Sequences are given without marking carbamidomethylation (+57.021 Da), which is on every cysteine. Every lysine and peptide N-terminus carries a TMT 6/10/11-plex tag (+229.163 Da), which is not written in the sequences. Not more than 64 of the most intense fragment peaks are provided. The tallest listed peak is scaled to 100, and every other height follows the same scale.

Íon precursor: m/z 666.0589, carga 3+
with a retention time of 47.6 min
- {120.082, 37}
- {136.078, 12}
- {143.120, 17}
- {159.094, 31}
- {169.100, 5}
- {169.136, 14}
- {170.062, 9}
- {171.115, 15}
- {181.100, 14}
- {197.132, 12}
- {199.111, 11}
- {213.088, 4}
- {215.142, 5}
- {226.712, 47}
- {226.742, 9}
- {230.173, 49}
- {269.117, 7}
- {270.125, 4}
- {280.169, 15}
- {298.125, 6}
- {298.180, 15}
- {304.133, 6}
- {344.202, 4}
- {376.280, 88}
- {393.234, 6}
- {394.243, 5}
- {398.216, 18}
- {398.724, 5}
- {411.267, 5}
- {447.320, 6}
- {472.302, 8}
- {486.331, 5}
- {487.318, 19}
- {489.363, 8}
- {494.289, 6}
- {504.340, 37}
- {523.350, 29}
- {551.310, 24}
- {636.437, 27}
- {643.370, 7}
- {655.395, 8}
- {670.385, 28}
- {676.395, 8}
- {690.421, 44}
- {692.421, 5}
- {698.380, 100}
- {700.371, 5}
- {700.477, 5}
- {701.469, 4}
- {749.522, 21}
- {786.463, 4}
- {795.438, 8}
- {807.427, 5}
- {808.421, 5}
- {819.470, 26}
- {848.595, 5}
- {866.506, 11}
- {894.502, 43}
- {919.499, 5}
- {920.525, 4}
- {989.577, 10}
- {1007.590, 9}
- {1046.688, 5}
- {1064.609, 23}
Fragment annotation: 120.082 = immonium F, 136.078 = immonium Y, 143.120 = internal LG-CO, 159.094 = immonium W, 169.136 = internal PV-CO, 171.115 = internal LG, 197.132 = internal PV, 230.173 = tag ion, 344.202 = internal FPV, 376.280 = y1, 393.234 = b1, 486.331 = y2-H2O, 487.318 = y2-NH3, 494.289 = b2, 504.340 = y2, 551.310 = b3, 670.385 = a4, 690.421 = y3, 698.380 = b4, 795.438 = b5, 819.470 = y4, 866.506 = a6, 894.502 = b6, 989.577 = y6, 1007.590 = b7, 1064.609 = b8
Suggested sequence: YTGFPVLGIEWQK
ID confidence: very strong, 99%
Mass error: +15.7 ppm
Intensity explained: 65%
Cleavages seen: 12 of 12
Residues whose order the peaks leave open: none

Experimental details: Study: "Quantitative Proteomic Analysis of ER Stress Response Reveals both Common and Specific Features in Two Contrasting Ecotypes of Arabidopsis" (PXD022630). Taxon: Arabidopsis thaliana. Experimental condition: material: whole seedlings. Peptides were generated by digestion with trypsin. How were the spectra acquired? On Q Exactive, using HCD.